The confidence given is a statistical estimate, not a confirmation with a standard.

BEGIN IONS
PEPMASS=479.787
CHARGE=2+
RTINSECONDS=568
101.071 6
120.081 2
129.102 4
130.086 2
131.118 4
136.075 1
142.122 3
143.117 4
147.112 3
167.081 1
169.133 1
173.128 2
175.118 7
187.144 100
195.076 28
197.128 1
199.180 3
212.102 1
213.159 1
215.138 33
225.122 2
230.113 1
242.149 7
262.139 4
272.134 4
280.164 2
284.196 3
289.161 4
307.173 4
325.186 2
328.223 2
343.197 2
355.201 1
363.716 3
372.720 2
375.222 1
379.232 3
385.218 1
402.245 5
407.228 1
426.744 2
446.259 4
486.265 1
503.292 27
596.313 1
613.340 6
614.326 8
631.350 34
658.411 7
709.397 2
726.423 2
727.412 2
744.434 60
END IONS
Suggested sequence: TIIQTINR
Reliability: 99%
Intensity explained: 78% | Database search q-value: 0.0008 | Protein match: Saposin B-type domain-containing protein (DDB_G0272785, Q86B07) | Position in protein: 343-350 | Organism: Dictyostelium discoideum | Neutral mass: 957.559 Da | Order not shown by the fragments: T1-I2
Peak annotations: 175.118 y1, 289.161 y2, 402.245 y3, 503.292 y4, 631.350 y5, 744.434 y6, 372.720 y6 2+, 215.138 b2, 328.223 b3, 272.134 y2-NH3, 385.218 y3-NH3, 486.265 y4-NH3, 613.340 y5-H2O, 614.326 y5-NH3, 307.173 y5-H2O 2+, 726.423 y6-H2O, 727.412 y6-NH3, 363.716 y6-H2O 2+, 197.128 b2-H2O, 187.144 a2, 212.102 internal-QT-H2O, 230.113 internal-QT, 242.149 internal-IQ, 325.186 internal-IQT-H2O, 343.197 internal-IQT, 101.071 immonium Q

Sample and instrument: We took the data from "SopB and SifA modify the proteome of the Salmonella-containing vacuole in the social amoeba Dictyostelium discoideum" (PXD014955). The study's record names Dictyostelium discoideum and Salmonella enterica subsp. enterica serovar Typhimurium str. 14028S. Sample details: fraction: gel slice 5. Protease used: trypsin. These are HCD spectra acquired on Q Exactive.